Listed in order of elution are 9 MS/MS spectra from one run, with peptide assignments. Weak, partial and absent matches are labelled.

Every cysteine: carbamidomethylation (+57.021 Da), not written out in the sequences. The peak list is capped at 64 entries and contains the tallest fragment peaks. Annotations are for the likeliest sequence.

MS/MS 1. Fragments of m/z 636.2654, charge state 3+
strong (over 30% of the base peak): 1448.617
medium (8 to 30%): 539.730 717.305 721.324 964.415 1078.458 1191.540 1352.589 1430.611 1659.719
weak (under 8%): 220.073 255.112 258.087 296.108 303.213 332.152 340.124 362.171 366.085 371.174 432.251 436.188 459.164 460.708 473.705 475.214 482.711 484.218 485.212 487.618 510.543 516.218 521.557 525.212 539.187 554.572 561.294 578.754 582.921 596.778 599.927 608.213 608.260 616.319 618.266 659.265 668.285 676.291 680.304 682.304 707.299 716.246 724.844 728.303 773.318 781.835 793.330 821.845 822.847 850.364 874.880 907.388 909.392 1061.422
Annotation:
* 220.073 = a2
* 303.213 = y2
* 371.174 = int(PCL)
* 432.251 = y3
* 459.164 = b4
* 473.705 = y8-18^2+
* 482.711 = y8^2+
* 521.557 = y13^3+
* 539.187 = b5-17
* 539.730 = y9^2+
* 561.294 = y4
* 582.921 = y15^3+
* 676.291 = y11^2+
* 716.246 = b6
* 721.324 = y5
* 773.318 = y13-17^2+
* 781.835 = y13^2+
* 821.845 = y14-17^2+
* 850.364 = y6
* 907.388 = y7
* 964.415 = y8
* 1061.422 = y9-17
* 1078.458 = y9
* 1191.540 = y10
* 1430.611 = y12-18
* 1448.617 = y12
* 1659.719 = y14
First choice: CSPNPCLNGGECEEKR (confidence 0.99)
Formula: C73H119N25O29S3
Precursor error: -1.3 ppm
Bonds covered: 14 of 15
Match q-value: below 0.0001

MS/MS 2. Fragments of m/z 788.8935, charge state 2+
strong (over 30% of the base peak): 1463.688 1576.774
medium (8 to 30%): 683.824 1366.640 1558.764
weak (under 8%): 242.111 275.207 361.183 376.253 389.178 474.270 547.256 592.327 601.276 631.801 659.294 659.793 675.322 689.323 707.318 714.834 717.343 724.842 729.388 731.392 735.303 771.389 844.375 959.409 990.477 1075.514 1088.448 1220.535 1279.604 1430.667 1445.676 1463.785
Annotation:
* 242.111 = int(PSG)
* 275.207 = y2
* 376.253 = y3
* 389.178 = int(PSGF)
* 592.327 = y5
* 683.824 = y12^2+
* 707.318 = b13-17^2+
* 729.388 = y6
* 1075.514 = y9
* 1279.604 = y11
* 1366.640 = y12
* 1430.667 = b13
* 1445.676 = y13-18
* 1463.688 = y13
* 1576.774 = parent
First choice: IPSGFSCVHSETKK (confidence 0.99)
Formula: C68H109N19O22S
Precursor error: +0.6 ppm
Bonds covered: 9 of 13
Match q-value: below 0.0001

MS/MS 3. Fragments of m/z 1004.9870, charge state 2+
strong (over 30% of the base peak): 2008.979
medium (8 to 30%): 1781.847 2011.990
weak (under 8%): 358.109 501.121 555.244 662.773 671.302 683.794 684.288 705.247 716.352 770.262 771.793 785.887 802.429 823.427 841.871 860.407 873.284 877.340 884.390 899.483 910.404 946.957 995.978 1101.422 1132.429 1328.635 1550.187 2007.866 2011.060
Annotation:
* 802.429 = y7
* 899.483 = y8
* 946.957 = y18-17^2+
* 995.978 = parent-18^2+
* 1781.847 = y17
* 2008.979 = parent
First choice: VQPDADGVQAEPPKEAETK (confidence 0.60)

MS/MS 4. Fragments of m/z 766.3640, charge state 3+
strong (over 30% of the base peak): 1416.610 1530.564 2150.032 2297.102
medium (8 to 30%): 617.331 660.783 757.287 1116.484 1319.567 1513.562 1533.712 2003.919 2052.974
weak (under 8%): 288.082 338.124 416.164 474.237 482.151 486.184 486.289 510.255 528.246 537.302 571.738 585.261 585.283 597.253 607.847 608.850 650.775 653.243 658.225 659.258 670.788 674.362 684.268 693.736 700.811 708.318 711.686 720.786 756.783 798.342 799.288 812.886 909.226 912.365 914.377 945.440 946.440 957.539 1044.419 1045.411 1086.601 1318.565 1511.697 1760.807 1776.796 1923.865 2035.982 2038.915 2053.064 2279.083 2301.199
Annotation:
* 288.082 = int(GDD)
* 486.184 = int(PGDDT)
* 537.302 = y4
* 597.253 = b11-18^2+
* 607.847 = y10^2+
* 670.788 = b12^2+
* 674.362 = y5
* 957.539 = y8
* 1086.601 = y9
* 1760.807 = b16
* 1923.865 = b17
* 2035.982 = y18-17
* 2052.974 = y18
* 2150.032 = y19
* 2297.102 = parent
First choice: FPGDDTSFTDKEVALHYLNK (confidence 0.90)
Formula: C104H153N25O34
Precursor error: -13.5 ppm
Bonds covered: 8 of 19
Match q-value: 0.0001

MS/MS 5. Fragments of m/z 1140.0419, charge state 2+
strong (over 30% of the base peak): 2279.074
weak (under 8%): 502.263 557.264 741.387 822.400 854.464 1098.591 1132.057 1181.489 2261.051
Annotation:
* 502.263 = b5-18
* 557.264 = y5
* 741.387 = y7
* 822.400 = b8
* 854.464 = y8
* 1098.591 = y10
* 1181.489 = b11
* 2279.074 = parent
First choice: ATFSISNTDEDPFIAIHADSK (confidence 0.90)
Formula: C100H151N25O36
Precursor error: -2.7 ppm
Bonds covered: 5 of 20
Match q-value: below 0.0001

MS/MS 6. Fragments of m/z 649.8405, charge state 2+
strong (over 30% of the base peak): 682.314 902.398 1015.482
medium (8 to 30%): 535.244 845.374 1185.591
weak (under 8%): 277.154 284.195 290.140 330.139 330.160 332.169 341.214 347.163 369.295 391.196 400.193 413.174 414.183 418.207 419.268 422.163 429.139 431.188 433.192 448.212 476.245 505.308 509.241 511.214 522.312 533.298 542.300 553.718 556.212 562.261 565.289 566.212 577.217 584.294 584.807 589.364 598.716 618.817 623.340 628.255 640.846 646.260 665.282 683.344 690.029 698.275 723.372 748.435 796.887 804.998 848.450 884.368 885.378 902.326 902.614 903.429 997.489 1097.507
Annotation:
* 284.195 = b3
* 290.140 = y2
* 330.139 = y3-17
* 341.214 = int(GILG)
* 347.163 = y3
* 414.183 = y7-18^2+
* 431.188 = y4-17
* 448.212 = y4
* 535.244 = y5
* 584.294 = y11-18^2+
* 665.282 = y6-17
* 682.314 = y6
* 845.374 = y7
* 884.368 = y8-18
* 885.378 = y8-17
* 902.398 = y8
* 1015.482 = y9
* 1185.591 = y11
First choice: LGILGYFSTGDR (confidence 0.99)
Formula: C59H91N15O18
Precursor error: -0.2 ppm
Bonds covered: 9 of 11
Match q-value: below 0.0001

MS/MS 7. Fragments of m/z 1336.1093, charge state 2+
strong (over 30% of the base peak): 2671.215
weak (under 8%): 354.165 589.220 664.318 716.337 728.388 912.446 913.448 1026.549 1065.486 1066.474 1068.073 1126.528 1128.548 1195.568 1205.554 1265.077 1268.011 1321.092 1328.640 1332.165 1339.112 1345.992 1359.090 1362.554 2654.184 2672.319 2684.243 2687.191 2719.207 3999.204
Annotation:
* 912.446 = y8-18
* 1065.486 = b9
* 1128.548 = y10
* 2671.215 = parent
First choice: YSLGEDTWIEYWPTQEEAQTPK (confidence 0.60)

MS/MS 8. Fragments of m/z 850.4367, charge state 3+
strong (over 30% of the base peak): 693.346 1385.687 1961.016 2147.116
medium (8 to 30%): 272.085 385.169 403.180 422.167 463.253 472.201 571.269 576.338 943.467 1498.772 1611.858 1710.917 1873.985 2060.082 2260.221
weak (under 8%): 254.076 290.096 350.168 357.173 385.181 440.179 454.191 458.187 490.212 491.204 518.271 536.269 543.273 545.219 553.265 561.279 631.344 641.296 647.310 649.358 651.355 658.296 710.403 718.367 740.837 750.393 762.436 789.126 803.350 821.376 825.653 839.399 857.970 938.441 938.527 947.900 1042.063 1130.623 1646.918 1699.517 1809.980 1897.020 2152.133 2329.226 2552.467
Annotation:
* 272.085 = b3-18
* 290.096 = b3
* 350.168 = int(VSY)
* 385.169 = b4-18
* 403.180 = b4
* 463.253 = int(SYVI)
* 472.201 = b5-18
* 490.212 = b5
* 571.269 = b6-18
* 658.296 = b7-18
* 693.346 = y12^2+
* 938.441 = b9
* 943.467 = y8
* 1385.687 = y12
* 1498.772 = y13
* 1611.858 = y14
* 1646.918 = y15-64
* 1710.917 = y15
* 1809.980 = y16-64
* 1873.985 = y16
* 1897.020 = y17-64
* 1961.016 = y17
* 2060.082 = y18
* 2147.116 = y19
* 2260.221 = y20
* 2329.226 = y21-18
First choice: DSSISVSYVIIPMTLGNHM[+15.9949]IEVK (confidence 0.85)
Formula: C112H185N27O36S2
Precursor error: -1.3 ppm
Bonds covered: 10 of 22
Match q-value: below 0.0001

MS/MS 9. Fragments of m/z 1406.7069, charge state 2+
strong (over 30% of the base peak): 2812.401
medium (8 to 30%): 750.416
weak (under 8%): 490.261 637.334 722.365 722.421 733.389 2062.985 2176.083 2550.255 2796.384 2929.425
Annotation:
* 490.261 = b4
* 637.334 = b5
* 722.365 = y6
* 722.421 = a6
* 733.389 = b6-17
* 750.416 = b6
* 2062.985 = y18
* 2176.083 = y19
* 2550.255 = y22
* 2812.401 = parent
First choice: YVNIFLPGNDEILTLCEVEVFAEK (confidence 0.60)

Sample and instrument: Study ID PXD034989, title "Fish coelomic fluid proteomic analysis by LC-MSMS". The protein sample was treated with trypsin for digestion. The spectra were recorded on timsTOF Pro.